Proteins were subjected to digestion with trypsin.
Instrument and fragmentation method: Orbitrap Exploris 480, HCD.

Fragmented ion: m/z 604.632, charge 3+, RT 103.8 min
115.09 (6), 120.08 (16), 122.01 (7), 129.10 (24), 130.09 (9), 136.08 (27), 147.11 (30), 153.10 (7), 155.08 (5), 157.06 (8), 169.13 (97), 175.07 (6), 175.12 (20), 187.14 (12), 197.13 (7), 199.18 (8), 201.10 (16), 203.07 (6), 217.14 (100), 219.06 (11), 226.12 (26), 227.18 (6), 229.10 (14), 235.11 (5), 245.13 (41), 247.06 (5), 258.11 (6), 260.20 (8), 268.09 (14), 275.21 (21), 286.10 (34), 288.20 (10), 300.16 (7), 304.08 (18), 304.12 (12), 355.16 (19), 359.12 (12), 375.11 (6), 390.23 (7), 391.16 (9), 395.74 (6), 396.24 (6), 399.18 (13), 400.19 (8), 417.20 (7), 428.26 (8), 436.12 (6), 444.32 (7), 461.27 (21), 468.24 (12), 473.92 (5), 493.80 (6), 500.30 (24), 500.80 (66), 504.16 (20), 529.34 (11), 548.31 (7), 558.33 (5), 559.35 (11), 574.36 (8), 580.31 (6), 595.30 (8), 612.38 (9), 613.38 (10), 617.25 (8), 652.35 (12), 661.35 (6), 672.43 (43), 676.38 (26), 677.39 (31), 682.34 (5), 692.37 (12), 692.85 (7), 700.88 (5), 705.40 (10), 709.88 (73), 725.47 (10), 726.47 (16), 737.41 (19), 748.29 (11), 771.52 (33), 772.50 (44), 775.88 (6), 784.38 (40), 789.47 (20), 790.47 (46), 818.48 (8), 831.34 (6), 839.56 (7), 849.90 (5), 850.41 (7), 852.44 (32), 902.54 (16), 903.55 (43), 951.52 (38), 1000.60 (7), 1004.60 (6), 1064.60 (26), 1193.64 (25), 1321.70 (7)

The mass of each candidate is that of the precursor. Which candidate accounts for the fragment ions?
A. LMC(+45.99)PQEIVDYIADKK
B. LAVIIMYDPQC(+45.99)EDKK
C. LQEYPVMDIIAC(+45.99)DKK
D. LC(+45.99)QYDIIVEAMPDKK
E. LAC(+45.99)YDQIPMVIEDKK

Selected: A, LMC(+45.99)PQEIVDYIADKK.

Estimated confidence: confident, 99%
Annotation: 217.14 a_2, 709.88 y_12(2+), 245.13 b_2, 784.38 y_13(2+), 951.52 y_8, 852.44 y_7, 147.11 y_1, 136.08 Imm-Y, 1064.60 y_9, 1193.64 y_10, 129.10 y_1-H2O, 275.21 y_2, 461.27 y_4, 504.16 C(+45.99)PQE internal, 355.16 PQE internal, 737.41 y_6, 468.24 PQEI internal, 652.35 y_11-H2O(2+), 748.29 b_6, 130.09 y_1-NH3, 574.36 y_5, 390.23 y_3, 300.16 IAD internal, 1321.70 y_11, 661.35 y_11(2+), 375.11 C(+45.99)PQ internal, 849.90 y_14(2+), 700.88 y_12-H2O(2+), 682.34 PQEIVD internal
Probable co-eluting peptide: C(+45.99)GPMVLDALIK, 2+, precursor 603.31. Ions: 260.20 y_2, 304.08 b_3, 444.32 y_4, 559.35 y_5, 672.43 y_6, 902.54 y_8